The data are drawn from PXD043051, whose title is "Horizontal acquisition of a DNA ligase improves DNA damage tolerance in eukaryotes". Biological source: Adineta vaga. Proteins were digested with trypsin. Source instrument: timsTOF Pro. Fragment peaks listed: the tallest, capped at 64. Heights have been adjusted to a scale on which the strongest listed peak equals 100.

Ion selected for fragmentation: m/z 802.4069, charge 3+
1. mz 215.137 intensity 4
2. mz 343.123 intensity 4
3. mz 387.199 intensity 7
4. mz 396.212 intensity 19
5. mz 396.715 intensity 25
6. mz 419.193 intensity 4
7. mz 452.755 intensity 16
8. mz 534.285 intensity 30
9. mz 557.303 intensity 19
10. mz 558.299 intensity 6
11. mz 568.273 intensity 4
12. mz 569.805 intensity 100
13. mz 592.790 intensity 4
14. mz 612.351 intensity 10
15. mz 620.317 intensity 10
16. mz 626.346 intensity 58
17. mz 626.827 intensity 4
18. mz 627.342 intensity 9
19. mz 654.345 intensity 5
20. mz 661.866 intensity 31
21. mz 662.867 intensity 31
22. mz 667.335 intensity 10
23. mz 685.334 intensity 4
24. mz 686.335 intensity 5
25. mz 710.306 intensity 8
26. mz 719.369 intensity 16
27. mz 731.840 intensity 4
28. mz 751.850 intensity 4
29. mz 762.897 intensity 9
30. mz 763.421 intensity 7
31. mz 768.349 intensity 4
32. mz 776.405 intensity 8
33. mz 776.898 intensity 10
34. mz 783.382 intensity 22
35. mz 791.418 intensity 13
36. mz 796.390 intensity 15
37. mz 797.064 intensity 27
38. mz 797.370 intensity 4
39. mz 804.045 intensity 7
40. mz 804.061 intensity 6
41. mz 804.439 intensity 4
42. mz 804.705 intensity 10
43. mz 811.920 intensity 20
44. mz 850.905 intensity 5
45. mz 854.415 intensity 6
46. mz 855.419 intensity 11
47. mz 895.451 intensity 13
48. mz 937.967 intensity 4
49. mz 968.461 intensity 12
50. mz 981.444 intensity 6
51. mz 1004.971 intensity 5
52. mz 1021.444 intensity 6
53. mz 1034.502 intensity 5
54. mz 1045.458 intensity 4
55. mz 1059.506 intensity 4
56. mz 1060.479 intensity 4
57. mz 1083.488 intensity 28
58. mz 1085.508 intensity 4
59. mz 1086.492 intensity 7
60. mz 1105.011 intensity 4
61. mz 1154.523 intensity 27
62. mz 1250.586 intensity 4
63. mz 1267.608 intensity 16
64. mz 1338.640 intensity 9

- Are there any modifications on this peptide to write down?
  Negative.

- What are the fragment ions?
  387.199 → b3+
396.212 → b7++
452.755 → b8++
534.285 → b9++
557.303 → b5+
569.805 → b10++
620.317 → y5+
626.346 → b11++
661.866 → b12++
719.369 → b13++
763.421 → a7+
776.405 → b14++
783.382 → y6+
791.418 → b7+
811.920 → b15++
854.415 → y7+
968.461 → y8+
1059.506 → b19++
1083.488 → y9+
1154.523 → y10+
1250.586 → y11-NH3+
1267.608 → y11+
1338.640 → y12+

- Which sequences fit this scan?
  RTEVAPHLYAIADNAYSNMLR
Certainty: almost certain

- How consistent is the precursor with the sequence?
  The computed m/z is 802.4059; the error is therefore +1.3 ppm.

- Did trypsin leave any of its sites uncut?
  Missed cleavage count: 1; located after R1.